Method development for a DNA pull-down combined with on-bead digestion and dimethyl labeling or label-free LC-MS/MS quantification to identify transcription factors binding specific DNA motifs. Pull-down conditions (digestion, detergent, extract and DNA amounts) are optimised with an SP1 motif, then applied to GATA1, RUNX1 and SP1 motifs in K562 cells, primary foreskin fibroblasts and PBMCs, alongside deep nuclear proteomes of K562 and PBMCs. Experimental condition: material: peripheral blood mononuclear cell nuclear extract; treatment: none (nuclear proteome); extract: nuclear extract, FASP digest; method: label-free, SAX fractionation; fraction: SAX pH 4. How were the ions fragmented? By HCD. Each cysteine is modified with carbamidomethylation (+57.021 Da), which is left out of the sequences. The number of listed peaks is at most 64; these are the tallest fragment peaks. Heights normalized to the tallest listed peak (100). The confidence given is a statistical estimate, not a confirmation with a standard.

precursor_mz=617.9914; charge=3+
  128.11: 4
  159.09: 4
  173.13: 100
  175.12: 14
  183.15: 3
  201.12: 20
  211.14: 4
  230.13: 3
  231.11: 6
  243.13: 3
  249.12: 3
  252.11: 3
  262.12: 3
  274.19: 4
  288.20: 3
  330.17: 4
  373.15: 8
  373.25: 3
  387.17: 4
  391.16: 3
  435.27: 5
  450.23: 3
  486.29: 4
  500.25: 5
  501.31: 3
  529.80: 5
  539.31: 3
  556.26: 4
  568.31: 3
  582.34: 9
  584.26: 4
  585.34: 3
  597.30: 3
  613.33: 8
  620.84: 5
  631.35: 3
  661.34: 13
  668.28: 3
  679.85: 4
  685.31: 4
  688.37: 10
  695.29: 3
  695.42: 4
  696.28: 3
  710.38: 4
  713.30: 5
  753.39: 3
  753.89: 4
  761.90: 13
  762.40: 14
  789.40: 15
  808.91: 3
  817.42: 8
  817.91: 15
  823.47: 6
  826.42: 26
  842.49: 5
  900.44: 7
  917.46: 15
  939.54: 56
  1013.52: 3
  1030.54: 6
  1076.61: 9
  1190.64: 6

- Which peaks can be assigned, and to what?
  173.13 a2 | 175.12 y1 | 201.12 b2 | 243.13 int. IE | 252.11 int. NH | 262.12 int. FN | 288.20 y2 | 330.17 b3 | 373.15 int. EFN-H2O | 391.16 int. EFN | 435.27 y3 | 582.34 y4 | 631.35 y10^2+ | 679.85 y11-NH3^2+ | 688.37 y11^2+ | 695.42 y5 | 753.39 y12-NH3^2+ | 753.89 y12-NH3^2+ isotope | 761.90 y12^2+ | 762.40 y12^2+ isotope | 817.42 y13-H2O^2+ | 817.91 y13-NH3^2+ | 826.42 y13^2+ | 842.49 y6 | 939.54 y7 | 1076.61 y8 | 1190.64 y9

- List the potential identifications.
  1. SIEFNANHPFLFFIR: 99%